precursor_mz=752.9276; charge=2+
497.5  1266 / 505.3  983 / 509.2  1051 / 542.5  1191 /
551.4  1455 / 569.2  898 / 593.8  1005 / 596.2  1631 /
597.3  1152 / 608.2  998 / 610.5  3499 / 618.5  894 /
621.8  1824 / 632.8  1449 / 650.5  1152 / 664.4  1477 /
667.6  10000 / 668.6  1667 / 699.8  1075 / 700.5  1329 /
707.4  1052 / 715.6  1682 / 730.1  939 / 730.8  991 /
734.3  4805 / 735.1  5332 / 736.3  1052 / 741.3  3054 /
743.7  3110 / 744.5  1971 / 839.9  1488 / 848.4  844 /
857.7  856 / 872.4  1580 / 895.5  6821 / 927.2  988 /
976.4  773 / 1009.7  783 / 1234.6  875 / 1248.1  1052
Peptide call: GVINIIPGSGGVAGQR(+10.01), moderate, 65%
Ions assigned:
497.5  1266 (n/a) / 505.3  983 (n/a) / 509.2  1051 (n/a) / 542.5  1191 (n/a) /
551.4  1455 (n/a) / 569.2  898 (n/a) / 593.8  1005 (n/a) / 596.2  1631 (n/a) /
597.3  1152 (y6) / 608.2  998 (n/a) / 610.5  3499 (b6) / 618.5  894 (y13^2+) /
621.8  1824 (n/a) / 632.8  1449 (n/a) / 650.5  1152 (n/a) / 664.4  1477 (n/a) /
667.6  10000 (n/a) / 668.6  1667 (n/a) / 699.8  1075 (n/a) / 700.5  1329 (n/a) /
707.4  1052 (b7) / 715.6  1682 (n/a) / 730.1  939 (n/a) / 730.8  991 (n/a) /
734.3  4805 (n/a) / 735.1  5332 (n/a) / 736.3  1052 (n/a) / 741.3  3054 (y8) /
743.7  3110 (p-18^2+) / 744.5  1971 (n/a) / 839.9  1488 (n/a) / 848.4  844 (n/a) /
857.7  856 (n/a) / 872.4  1580 (n/a) / 895.5  6821 (y10) / 927.2  988 (n/a) /
976.4  773 (n/a) / 1009.7  783 (n/a) / 1234.6  875 (n/a) / 1248.1  1052 (n/a)

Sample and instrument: The sample was taken from Mus musculus. Sample conditions: strain: MIN6; material: cell lysate; treatment: RNA pull-down; bait: Pax6os1 (heavy) mixed with Slc16a1 3' UTR control (light). Digestion: trypsin. Instrument: Orbitrap Fusion (fragmentation by CID). Low-resolution MS/MS; allow 0.5 m/z on fragment masses.